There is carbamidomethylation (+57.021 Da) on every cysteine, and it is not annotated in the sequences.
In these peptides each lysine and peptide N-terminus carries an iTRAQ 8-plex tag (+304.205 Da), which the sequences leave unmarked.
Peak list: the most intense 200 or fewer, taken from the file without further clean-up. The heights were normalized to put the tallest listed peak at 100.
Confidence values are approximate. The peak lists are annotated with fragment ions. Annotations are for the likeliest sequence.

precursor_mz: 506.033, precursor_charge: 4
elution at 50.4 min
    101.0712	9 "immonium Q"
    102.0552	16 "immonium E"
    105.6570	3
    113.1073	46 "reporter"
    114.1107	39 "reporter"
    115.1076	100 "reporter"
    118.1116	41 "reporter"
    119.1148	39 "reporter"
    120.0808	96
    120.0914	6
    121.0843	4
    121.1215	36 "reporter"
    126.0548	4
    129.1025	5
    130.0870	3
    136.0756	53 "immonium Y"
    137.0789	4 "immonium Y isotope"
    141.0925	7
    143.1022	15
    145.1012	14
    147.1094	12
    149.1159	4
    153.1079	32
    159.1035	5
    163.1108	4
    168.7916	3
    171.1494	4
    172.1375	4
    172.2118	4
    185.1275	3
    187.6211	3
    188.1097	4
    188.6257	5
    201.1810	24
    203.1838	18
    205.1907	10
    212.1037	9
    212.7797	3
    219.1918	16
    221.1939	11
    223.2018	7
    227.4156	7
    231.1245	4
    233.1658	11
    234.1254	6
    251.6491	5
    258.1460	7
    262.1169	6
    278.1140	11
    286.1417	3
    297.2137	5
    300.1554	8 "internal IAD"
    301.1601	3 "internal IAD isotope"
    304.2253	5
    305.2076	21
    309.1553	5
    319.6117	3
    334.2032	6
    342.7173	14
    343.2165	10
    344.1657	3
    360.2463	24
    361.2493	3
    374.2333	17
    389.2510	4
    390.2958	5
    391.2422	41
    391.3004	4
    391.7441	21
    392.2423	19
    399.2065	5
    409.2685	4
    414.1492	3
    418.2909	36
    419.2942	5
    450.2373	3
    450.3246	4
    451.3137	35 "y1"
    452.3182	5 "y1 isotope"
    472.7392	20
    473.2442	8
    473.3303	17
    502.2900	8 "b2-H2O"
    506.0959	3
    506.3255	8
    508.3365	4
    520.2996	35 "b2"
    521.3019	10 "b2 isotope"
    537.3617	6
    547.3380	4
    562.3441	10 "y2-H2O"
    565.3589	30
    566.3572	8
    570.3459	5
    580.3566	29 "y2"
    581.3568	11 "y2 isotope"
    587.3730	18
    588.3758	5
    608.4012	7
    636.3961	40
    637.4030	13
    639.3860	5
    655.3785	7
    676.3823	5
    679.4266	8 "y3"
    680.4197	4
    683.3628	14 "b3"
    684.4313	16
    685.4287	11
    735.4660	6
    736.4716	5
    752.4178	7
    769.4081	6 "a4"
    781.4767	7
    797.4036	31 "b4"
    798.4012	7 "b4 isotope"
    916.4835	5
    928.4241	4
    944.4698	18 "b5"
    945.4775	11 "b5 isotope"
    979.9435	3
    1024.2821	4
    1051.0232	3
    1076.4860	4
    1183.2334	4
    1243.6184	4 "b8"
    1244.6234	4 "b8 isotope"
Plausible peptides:
* SQYNFIADVVEK (0.99)
Mods: only the fixed ones; Elemental formula: C78[13C]14H145N21[15N]2O27; Bond coverage: 8 of 11; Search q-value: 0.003; Protein: Serine protease HTRA2, mitochondrial (HTRA2, A0A452EDF2); Species: Capra hircus; Measured neutral mass: 2020.103 Da

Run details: The analysed material came from Capra hircus. The protease used was trypsin. Instrument = Q Exactive HF.